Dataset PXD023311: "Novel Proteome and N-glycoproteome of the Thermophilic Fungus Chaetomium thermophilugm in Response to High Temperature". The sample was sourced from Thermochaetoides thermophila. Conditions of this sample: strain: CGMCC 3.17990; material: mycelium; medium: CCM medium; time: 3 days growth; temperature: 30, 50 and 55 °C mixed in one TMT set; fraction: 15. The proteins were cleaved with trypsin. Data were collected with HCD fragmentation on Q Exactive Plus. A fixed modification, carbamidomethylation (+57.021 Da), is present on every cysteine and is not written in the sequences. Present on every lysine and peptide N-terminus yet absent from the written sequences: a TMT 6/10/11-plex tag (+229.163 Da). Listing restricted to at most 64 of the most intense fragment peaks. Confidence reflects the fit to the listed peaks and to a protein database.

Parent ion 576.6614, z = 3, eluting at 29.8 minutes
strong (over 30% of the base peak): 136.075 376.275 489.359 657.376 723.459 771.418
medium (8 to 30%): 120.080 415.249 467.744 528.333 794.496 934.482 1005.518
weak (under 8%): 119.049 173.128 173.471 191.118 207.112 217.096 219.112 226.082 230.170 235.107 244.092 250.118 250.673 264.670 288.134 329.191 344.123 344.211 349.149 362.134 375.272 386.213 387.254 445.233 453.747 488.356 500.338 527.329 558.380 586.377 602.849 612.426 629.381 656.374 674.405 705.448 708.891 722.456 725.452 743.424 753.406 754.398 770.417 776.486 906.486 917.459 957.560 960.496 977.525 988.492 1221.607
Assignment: NALENYAFSLK (0.99)
Modified residues: only the fixed ones; Formula: C74[13C]8H128N16[15N]2O22; Matched intensity: 88%; Protein: Endoplasmic reticulum chaperone BiP (CTHT_0044200, G0S916); Protein positions: 573-583; Species: Chaetomium thermophilum; Stretches of unproven order: F8-S9
Fragment assignments: 120.080 (F immonium) | 136.075 (Y immonium) | 191.118 (int. AF-CO) | 207.112 (int. YA-CO) | 219.112 (int. AF) | 226.082 (int. EN-H2O) | 230.170 (whole tag) | 235.107 (int. YA) | 244.092 (int. EN) | 344.211 (b1) | 349.149 (int. NYA) | 376.275 (y1) | 387.254 (a2) | 415.249 (b2) | 489.359 (y2) | 500.338 (a3) | 528.333 (b3) | 558.380 (y3-H2O) | 629.381 (a4) | 657.376 (b4) | 705.448 (y4-H2O) | 723.459 (y4) | 743.424 (a5) | 753.406 (b5-H2O) | 754.398 (b5-NH3) | 771.418 (b5) | 776.486 (y5-H2O) | 794.496 (y5) | 906.486 (a6) | 917.459 (b6-NH3) | 934.482 (b6) | 957.560 (y6) | 977.525 (a7) | 988.492 (b7-NH3) | 1005.518 (b7) | 1221.607 (b9-H2O)